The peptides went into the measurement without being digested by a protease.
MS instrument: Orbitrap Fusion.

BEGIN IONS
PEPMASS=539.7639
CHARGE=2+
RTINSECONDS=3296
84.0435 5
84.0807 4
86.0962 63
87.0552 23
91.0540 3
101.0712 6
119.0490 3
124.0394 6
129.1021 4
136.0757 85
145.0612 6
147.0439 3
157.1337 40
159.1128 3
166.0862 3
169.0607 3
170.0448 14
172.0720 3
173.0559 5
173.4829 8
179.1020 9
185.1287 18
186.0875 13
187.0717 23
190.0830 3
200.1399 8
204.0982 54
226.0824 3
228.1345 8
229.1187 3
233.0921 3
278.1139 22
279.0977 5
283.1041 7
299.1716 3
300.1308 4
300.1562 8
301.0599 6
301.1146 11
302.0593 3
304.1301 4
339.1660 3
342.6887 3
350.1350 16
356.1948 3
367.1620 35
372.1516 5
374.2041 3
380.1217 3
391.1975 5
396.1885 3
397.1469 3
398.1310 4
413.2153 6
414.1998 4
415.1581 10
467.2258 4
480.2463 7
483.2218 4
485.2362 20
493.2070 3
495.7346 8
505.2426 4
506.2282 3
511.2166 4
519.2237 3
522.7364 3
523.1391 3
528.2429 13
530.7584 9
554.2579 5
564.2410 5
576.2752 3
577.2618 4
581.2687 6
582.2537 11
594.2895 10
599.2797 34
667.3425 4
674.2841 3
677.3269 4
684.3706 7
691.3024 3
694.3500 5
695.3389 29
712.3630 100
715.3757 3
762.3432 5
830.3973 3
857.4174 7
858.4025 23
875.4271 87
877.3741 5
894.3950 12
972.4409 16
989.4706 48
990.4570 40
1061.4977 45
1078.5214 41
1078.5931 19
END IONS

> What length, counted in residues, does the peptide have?
Number of residues: 10.

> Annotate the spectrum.
y2 +NA 204.0982
y3 +Y 367.1620
y4 +I 480.2463
y5 +N 594.2895
y8 +DGQ 894.3950
b2 +AL 185.1287
b3 +D 300.1562
b5 +GQ 485.2362
b6 +N 599.2797
b7 +I 712.3630
b8 +Y 875.4271
b9 +N 989.4706
y2-H2O 186.0875
y2-NH3 187.0717
y3-NH3 350.1350
y5-NH3 577.2618
y7-NH3 762.3432
y8-NH3 877.3741
y9-NH3 990.4570
b4-H2O 339.1660
b5-H2O 467.2258
b6-H2O 581.2687
b6-NH3 582.2537
b7-H2O 694.3500
b7-NH3 695.3389
b8-H2O 857.4174
b8-NH3 858.4025
b9-NH3 972.4409
a2 157.1337
a7 684.3706
p-H2O++ 530.7584
p 1078.5214
internal-DG-CO 145.0612
internal-DG 173.0559
internal-NI-CO 200.1399
internal-NI 228.1345
internal-LD 229.1187
internal-YN 278.1139
internal-GQN 300.1308
internal-DGQ 301.1146
internal-QNI 356.1948
internal-NIY 391.1975
internal-GQNI 413.2153
internal-LDGQ 414.1998
internal-DGQN 415.1581
internal-NIYN 505.2426
imm(Q-NH3) 84.0435
imm(L/I) 86.0962
imm(N) 87.0552
imm(Q) 101.0712
imm(Y) 136.0757

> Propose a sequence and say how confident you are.
ALDGQNIYNA
Assignment confidence: very high, 99%